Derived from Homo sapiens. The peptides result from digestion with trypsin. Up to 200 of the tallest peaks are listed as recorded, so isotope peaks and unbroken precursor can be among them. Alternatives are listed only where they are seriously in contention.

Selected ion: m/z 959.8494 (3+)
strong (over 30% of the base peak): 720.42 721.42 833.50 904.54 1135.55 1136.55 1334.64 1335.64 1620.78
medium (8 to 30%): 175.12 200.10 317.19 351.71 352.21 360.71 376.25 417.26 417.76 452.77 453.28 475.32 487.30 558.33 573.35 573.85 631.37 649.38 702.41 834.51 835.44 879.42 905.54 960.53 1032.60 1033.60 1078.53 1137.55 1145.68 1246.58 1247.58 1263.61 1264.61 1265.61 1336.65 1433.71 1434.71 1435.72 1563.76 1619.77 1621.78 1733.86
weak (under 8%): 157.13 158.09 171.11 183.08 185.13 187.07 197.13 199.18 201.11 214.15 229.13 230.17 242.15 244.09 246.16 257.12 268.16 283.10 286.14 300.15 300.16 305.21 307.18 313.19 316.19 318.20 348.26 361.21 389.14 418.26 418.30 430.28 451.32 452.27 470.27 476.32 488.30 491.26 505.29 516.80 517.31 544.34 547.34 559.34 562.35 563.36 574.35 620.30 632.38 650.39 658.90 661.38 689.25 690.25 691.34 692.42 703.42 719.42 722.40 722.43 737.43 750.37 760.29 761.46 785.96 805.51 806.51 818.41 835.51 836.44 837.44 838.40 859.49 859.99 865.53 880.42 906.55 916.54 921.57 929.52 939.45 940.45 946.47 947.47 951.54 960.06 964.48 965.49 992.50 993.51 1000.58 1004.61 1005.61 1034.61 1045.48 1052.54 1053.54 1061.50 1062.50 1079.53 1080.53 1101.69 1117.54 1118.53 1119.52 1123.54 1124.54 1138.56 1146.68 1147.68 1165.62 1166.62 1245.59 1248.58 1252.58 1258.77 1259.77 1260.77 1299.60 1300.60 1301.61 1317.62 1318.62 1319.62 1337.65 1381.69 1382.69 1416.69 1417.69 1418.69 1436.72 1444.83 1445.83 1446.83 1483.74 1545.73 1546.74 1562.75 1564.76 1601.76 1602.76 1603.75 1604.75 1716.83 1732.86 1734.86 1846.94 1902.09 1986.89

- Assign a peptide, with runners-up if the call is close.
  [+304.2071]-AVSSAIAQLLGEVAQGNENYAGIAAR (0.99)

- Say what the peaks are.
  157.13 = internal-AI-CO, 158.09 = y1-NH3, 171.11 = internal-LG, 175.12 = y1, 185.13 = internal-AI, 187.07 = internal-GE, 200.10 = internal-AQ, 201.11 = internal-AQ iso1, 214.15 = internal-QL-CO, 229.13 = y2-NH3, 242.15 = internal-QL, 244.09 = internal-NE, 246.16 = y2, 257.12 = internal-AQG, 286.14 = internal-GEV, 300.15 = internal-LGE, 300.16 = y3-NH3, 305.21 = intact tag, 313.19 = internal-IAQ, 317.19 = y3, 318.20 = y3 iso1, 348.26 = a1, 376.25 = b1, 430.28 = y4, 470.27 = y5-NH3, 475.32 = b2, 476.32 = b2 iso1, 487.30 = y5, 488.30 = y5 iso1, 544.34 = b3-H2O, 558.33 = y6, 559.34 = y6 iso1, 562.35 = b3, 563.36 = b3 iso1, 631.37 = b4-H2O, 632.38 = b4-H2O iso1, 649.38 = b4, 650.39 = b4 iso1, 692.42 = a5, 702.41 = b5-H2O, 703.42 = b5-H2O iso1, 720.42 = b5, 721.42 = b5 iso1, 722.43 = b5 iso2, 805.51 = a6, 806.51 = a6 iso1, 818.41 = y8-NH3, 833.50 = b6, 834.51 = b6 iso1, 835.44 = y8, 835.51 = b6 iso2, 836.44 = y8 iso1, 837.44 = y8 iso2, 904.54 = b7, 905.54 = b7 iso1, 906.55 = b7 iso2, 946.47 = y9-H2O, 947.47 = y9-H2O iso1, 964.48 = y9, 965.49 = y9 iso1, 1004.61 = a8, 1005.61 = a8 iso1, 1032.60 = b8, 1033.60 = b8 iso1, 1034.61 = b8 iso2, 1061.50 = y10-NH3, 1062.50 = y10-NH3 iso1, 1078.53 = y10, 1079.53 = y10 iso1, 1080.53 = y10 iso2, 1117.54 = y11-H2O, 1118.53 = y11-NH3, 1119.52 = y11-NH3 iso1, 1135.55 = y11, 1136.55 = y11 iso1, 1137.55 = y11 iso2, 1138.56 = y11 iso3, 1145.68 = b9, 1146.68 = b9 iso1, 1147.68 = b9 iso2, 1245.59 = y12-H2O, 1246.58 = y12-NH3, 1247.58 = y12-NH3 iso1, 1248.58 = y12-NH3 iso2, 1258.77 = b10, 1259.77 = b10 iso1, 1260.77 = b10 iso2, 1263.61 = y12, 1264.61 = y12 iso1, 1265.61 = y12 iso2, 1317.62 = y13-NH3, 1318.62 = y13-NH3 iso1, 1319.62 = y13-NH3 iso2, 1334.64 = y13, 1335.64 = y13 iso1, 1336.65 = y13 iso2, 1337.65 = y13 iso3, 1416.69 = y14-NH3, 1417.69 = y14-NH3 iso1, 1418.69 = y14-NH3 iso2, 1433.71 = y14, 1434.71 = y14 iso1, 1435.72 = y14 iso2, 1436.72 = y14 iso3, 1444.83 = b12, 1445.83 = b12 iso1, 1446.83 = b12 iso2, 1545.73 = y15-NH3, 1546.74 = y15-NH3 iso1, 1562.75 = y15, 1563.76 = y15 iso1, 1564.76 = y15 iso2, 1601.76 = y16-H2O, 1602.76 = y16-NH3, 1603.75 = y16-NH3 iso1, 1604.75 = y16-NH3 iso2, 1619.77 = y16, 1620.78 = y16 iso1, 1621.78 = y16 iso2, 1732.86 = y17, 1733.86 = y17 iso1, 1734.86 = y17 iso2

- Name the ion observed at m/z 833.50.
  m/z: 833.50 | Ion: b6 | Description: the first 6 residues (AVSSAI), charge 1+

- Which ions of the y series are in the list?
  y1, y2, y3, y4, y5, y6, y8, y9, y10, y11, y12, y13, y14, y15, y16 and y17.

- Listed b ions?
  b1, b2, b3, b4, b5, b6, b7, b8, b9, b10 and b12.

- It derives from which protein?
  Talin-1 (TLN1, Q9Y490), residues 1097 to 1122.